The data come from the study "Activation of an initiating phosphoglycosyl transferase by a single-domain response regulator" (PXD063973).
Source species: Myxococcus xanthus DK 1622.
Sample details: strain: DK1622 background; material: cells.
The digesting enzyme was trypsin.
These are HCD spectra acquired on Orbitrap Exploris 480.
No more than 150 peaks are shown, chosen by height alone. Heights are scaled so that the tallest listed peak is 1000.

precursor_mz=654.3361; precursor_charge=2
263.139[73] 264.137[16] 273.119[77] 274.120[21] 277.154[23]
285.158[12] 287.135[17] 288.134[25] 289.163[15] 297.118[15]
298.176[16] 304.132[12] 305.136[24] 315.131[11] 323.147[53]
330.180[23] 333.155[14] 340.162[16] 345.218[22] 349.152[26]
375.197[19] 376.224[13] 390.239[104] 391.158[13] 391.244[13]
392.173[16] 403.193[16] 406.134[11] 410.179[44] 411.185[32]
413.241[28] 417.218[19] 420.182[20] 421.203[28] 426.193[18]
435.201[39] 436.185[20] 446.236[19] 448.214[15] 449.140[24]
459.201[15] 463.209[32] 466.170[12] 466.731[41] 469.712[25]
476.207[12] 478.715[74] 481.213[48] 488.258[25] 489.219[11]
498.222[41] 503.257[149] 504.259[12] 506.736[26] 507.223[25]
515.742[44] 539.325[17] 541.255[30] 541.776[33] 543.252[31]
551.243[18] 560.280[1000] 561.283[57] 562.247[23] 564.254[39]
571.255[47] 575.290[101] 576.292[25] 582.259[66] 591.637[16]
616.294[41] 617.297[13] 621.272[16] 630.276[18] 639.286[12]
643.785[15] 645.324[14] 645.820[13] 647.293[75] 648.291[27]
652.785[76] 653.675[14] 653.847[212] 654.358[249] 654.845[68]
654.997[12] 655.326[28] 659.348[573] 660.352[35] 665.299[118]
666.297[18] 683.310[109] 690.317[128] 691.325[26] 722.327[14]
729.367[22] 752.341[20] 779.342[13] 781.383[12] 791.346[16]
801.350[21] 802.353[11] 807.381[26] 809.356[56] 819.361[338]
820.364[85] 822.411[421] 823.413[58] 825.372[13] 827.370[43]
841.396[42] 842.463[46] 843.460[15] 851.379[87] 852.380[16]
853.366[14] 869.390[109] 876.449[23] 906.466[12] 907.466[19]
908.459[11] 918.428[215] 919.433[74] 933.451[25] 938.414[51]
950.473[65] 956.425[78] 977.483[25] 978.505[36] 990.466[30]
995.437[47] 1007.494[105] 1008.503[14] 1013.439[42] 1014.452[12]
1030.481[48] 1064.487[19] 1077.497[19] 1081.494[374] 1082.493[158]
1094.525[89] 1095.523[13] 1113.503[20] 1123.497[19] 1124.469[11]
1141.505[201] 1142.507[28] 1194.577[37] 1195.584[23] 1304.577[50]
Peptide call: ILYVEDSAQNR
Confidence in the match: 0.99
PTMs: none; Molecular formula: C56H90N16O20; Mass error: +4.5 ppm; Matched intensity: 23%; Cleavages seen: 9 of 10; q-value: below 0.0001; Protein match: histidine kinase (MXAN_0733, Q1DEC4); Position in protein: 862-872; Neutral mass: 1306.658 Da
Peak assignments: 287.135 (int. SAQ), 289.163 (y2), 376.224 (int. LYV), 390.239 (b3), 391.244 (b3+i), 410.179 (y7^2), 417.218 (y3), 488.258 (y4), 541.255 (y9^2), 575.290 (y5), 576.292 (y5+i), 645.324 (prec-H2O^2), 645.820 (prec-H2O^2+i), 690.317 (y6), 691.325 (y6+i), 801.350 (y7-H2O), 802.353 (y7-H2O+i), 819.361 (y7), 820.364 (y7+i), 918.428 (y8), 919.433 (y8+i), 1081.494 (y9), 1082.493 (y9+i), 1194.577 (y10), 1195.584 (y10+i)
Another precursor seems to contribute: NAHSATTWSGQYVGGAEAR, 3+, precursor 654.97. Ions: 323.147 (b3), 375.197 (y3), 446.236 (y4), 481.213 (b5), 503.257 (y5), 560.280 (y6), 659.348 (y7), 683.310 (b7), 822.411 (y8), 869.390 (b8), 950.473 (y9), 956.425 (b9), 1007.494 (y10), 1013.439 (b10), 1094.525 (y11), 1141.505 (b11)